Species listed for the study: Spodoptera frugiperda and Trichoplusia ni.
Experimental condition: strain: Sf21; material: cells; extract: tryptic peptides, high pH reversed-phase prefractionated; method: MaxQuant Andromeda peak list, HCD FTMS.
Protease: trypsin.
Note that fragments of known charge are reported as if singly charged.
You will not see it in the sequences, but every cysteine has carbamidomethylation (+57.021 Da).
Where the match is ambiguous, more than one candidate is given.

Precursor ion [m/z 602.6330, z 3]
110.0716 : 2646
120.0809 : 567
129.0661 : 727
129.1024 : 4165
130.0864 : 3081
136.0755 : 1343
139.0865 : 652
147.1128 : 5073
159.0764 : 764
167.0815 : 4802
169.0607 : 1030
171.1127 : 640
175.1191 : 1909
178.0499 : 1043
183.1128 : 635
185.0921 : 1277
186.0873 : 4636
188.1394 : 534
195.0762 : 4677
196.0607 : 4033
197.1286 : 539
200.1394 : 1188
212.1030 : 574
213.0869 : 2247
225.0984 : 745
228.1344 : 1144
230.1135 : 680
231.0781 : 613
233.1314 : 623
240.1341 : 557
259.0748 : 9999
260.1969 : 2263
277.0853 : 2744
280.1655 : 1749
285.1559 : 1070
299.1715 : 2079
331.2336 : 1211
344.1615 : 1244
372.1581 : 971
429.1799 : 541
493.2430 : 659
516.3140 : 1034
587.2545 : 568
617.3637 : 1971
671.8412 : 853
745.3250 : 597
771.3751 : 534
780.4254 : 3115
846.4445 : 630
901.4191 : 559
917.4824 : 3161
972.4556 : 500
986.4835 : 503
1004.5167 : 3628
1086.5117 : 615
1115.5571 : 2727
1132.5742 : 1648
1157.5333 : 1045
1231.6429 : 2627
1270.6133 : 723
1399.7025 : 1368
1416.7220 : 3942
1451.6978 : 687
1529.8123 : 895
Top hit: EM(ox)IGQVQSHYTGQALK
Confidence in the match: 99%
Alternative assignments: none found
Mods: oxidation on M2 | Calculated monoisotopic mass: 1804.8778 Da | Error: -0.3 ppm | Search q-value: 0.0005
Ion assignments:
b2-H2O 259.0748
y1 147.1128
int(GQ) 186.0873
y1-H2O 129.1024
y13 1416.7220
y9 1004.5167
y8 917.4824
y7 780.4254
y1-NH3 130.0864
b2 277.0853
y10-NH3 1115.5571
imm(H) 110.0716
y11 1231.6429
y2 260.1969
b2-CH4SO 213.0869
int(IGQ) 299.1715
y6 617.3637
y10 1132.5742
y13-NH3 1399.7025
imm(Y) 136.0755
y3 331.2336
int(QV-CO) 200.1394
int(QV) 228.1344
int(GQV) 285.1559
y5 516.3140
b3-H2O 372.1581
y14 1529.8123
y12-NH3++ 671.8412
int(TG) 159.0764
int(SH) 225.0984
int(IG) 171.1127
b4-H2O 429.1799